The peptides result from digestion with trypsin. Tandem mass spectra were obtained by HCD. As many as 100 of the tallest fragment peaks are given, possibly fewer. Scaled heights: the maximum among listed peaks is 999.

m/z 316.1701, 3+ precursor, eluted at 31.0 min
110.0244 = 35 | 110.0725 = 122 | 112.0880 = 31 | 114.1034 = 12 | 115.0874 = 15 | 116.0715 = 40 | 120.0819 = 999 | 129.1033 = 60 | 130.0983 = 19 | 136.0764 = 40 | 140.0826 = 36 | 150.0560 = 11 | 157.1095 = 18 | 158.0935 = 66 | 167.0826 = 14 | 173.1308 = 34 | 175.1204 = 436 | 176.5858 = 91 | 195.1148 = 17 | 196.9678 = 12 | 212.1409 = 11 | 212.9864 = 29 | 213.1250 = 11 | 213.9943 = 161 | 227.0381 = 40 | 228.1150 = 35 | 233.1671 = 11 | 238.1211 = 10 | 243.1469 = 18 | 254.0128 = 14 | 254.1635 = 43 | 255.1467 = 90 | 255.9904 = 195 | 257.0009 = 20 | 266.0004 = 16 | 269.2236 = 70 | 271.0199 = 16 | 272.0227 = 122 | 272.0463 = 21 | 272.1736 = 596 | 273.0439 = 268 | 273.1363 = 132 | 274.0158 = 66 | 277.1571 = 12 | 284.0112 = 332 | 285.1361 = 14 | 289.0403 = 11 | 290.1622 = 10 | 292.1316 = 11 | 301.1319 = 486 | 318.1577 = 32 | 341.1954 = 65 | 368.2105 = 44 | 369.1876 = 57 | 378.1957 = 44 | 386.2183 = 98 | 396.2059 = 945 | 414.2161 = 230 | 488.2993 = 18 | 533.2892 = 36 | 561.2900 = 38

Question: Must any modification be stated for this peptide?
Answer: No, nothing to report.

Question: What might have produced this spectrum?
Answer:
#1 HYIFNPR (98%)

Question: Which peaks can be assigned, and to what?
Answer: 120.0819 immonium F, 396.2059 b3-H2O, 272.1736 y2, 301.1319 b2, 175.1204 y1, 414.2161 b3, 273.1363 a2, 110.0725 immonium H, 386.2183 y3, 255.1467 y2-NH3, 158.0935 y1-NH3, 369.1876 y3-NH3, 254.1635 y2-H2O, 136.0764 immonium Y, 561.2900 b4, 533.2892 y4, 112.0880 immonium R-NH3, 157.1095 y1-H2O, 277.1571 internal-YI